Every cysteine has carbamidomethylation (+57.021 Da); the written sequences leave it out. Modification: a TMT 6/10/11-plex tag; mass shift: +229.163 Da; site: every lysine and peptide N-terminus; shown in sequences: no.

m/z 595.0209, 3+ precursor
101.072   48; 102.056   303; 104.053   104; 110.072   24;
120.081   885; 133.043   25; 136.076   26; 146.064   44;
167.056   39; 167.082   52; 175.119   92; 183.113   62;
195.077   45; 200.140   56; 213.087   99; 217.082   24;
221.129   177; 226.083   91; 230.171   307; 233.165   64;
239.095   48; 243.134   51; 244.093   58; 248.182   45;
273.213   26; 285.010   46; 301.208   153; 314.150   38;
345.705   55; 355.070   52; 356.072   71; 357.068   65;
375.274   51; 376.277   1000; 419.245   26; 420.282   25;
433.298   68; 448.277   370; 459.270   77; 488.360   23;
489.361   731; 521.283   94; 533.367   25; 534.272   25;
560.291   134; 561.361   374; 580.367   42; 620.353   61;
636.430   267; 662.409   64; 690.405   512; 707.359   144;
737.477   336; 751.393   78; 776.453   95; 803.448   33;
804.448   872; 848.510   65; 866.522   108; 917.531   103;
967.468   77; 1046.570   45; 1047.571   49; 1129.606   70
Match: AFLENIETFIK, 0.99
Elemental formula: C79[13C]8H137N15[15N]2O22
Error: +4.2 ppm
Share of listed intensity explained: 75%
Bond coverage: 10 of 10
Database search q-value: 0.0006
From protein: Elongator complex protein 1 (ELP1, I3IZA3)
Protein positions: 750-760
Species: Oreochromis niloticus
Precursor neutral mass: 1782.041 Da
Stretches of unproven order: none
Identified fragments:
376.277: y1
120.081: imm(F)
804.448: b5
489.361: y2
690.405: b4
561.361: b3
448.277: b2
737.477: y4
230.171: tag ion
102.056: imm(E)
636.430: y3
301.208: b1
866.522: y5
917.531: b6
776.453: a5
226.083: int EN-H2O
1129.606: b8-H2O
848.510: y5-H2O
662.409: a4
244.093: int EN
243.134: int LE
1047.571: b7 iso1
1046.570: b7
273.213: a1
533.367: a3
420.282: a2

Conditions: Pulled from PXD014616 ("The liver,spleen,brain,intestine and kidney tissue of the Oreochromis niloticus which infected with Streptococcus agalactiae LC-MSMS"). Sample: Oreochromis niloticus niloticus. The sample was digested using trypsin. Instrument = Q Exactive; fragmentation = HCD.